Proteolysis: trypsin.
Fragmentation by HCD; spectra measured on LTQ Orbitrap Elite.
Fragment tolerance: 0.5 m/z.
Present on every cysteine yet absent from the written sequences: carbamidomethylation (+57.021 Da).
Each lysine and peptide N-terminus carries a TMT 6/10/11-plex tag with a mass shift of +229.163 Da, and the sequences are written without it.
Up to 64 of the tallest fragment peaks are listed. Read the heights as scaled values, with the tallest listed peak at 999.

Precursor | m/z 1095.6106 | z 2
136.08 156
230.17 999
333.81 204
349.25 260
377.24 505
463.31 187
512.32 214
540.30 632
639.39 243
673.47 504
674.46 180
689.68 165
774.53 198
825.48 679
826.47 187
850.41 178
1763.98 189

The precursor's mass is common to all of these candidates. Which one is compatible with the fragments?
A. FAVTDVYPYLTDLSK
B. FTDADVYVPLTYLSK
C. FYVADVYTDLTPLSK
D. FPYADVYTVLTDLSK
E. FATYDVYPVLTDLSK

Which one? C, FYVADVYTDLTPLSK. Matched b and y fragment ions: 2 for A, 2 for B, 7 for C, 2 for D and 2 for E.

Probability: 0.99
Annotated peaks: 136.08 (Imm-Y), 349.25 (a1), 377.24 (b1), 463.31 (y2), 512.32 (a2), 540.30 (b2), 639.39 (b3), 673.47 (y4), 674.46 (y4 13C), 774.53 (y5), 825.48 (b5), 826.47 (b5 13C)